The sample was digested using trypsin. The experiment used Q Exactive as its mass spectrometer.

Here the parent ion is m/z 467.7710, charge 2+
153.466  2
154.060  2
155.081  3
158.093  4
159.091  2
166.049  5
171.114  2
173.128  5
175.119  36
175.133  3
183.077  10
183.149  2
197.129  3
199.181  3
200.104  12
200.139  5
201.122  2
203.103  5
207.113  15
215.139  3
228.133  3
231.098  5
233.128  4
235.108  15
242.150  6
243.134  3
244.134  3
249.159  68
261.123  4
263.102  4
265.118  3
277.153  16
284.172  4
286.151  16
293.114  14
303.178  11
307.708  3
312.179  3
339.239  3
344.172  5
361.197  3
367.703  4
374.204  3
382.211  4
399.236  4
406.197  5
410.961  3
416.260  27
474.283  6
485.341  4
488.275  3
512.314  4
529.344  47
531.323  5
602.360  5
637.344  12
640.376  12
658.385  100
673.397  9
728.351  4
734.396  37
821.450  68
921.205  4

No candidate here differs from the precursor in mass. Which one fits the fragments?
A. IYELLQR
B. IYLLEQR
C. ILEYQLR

Answer: A (IYELLQR).

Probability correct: 0.99
Fragment matches:
y_1: 175.119
y_2: 303.178
y_3: 416.260
y_4: 529.344
y_5: 658.385
y_6: 821.450
b_2: 277.153
b_3: 406.197
y_1-NH3: 158.093
y_2-NH3: 286.151
y_3-NH3: 399.236
y_4-NH3: 512.314
y_5-H2O: 640.376
a_2: 249.159
internal-EL-CO: 215.139
internal-LQ: 242.150
internal-EL: 243.134
internal-YE-CO: 265.118
internal-YE: 293.114